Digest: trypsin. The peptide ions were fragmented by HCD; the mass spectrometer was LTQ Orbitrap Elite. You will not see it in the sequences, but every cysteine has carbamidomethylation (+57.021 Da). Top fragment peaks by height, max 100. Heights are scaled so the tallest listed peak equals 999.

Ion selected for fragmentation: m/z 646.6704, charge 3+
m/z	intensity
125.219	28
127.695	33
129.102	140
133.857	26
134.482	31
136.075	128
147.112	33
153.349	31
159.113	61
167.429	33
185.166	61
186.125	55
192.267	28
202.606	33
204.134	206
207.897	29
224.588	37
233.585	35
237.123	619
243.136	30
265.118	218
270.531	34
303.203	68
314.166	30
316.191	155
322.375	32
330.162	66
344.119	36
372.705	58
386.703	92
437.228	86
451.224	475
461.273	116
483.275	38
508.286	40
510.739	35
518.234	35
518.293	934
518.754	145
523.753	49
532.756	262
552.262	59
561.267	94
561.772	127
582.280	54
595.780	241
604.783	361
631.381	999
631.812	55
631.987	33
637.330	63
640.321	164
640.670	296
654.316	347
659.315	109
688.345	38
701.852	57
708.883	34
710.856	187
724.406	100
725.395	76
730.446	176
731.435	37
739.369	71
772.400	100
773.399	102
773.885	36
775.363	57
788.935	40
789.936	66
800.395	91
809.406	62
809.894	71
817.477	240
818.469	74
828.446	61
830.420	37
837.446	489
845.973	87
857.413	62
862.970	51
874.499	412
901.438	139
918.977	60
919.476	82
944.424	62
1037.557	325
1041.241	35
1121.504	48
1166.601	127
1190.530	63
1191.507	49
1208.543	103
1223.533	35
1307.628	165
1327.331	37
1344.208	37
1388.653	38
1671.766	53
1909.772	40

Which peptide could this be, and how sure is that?
TYKEHLEYGSVLGGTVGK
Estimated confidence: 0.99

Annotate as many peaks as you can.
y_1-18 (129.10), imm Y (136.08), y_1 (147.11), y_2-18 (186.13), y_2 (204.13), a_2 (237.12), internal LE (243.14), b_2 (265.12), y_3 (303.20), y_7^2+ (316.19), b_5^2+ (330.16), b_6^2+ (386.70), b_7^2+ (451.22), y_5 (461.27), internal KEHL (508.29), y_6 (518.29), b_8-18^2+ (523.75), b_8^2+ (532.76), b_9-18^2+ (552.26), b_9^2+ (561.27), b_9^2+ isotope (561.77), b_10-18^2+ (595.78), b_10^2+ (604.78), y_7 (631.38), precursor-18^3+ (640.67), b_11^2+ (654.32), b_5 (659.32), b_12-18^2+ (701.85), y_14^2+ (708.88), b_12^2+ (710.86), y_8 (730.45), b_13^2+ (739.37), b_6 (772.40), y_15^2+ (773.40), b_15-18^2+ (809.41), b_15-17^2+ (809.89), y_9 (817.48), y_16-18^2+ (828.45), y_16^2+ (837.45), y_10 (874.50), b_7 (901.44), y_17^2+ (918.98), y_17^2+ isotope (919.48), y_11 (1037.56), y_12 (1166.60), b_11 (1307.63)

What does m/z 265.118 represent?
The peak at m/z 265.118 belongs to b_2, i.e. the first 2 residues (TY), charge 1+.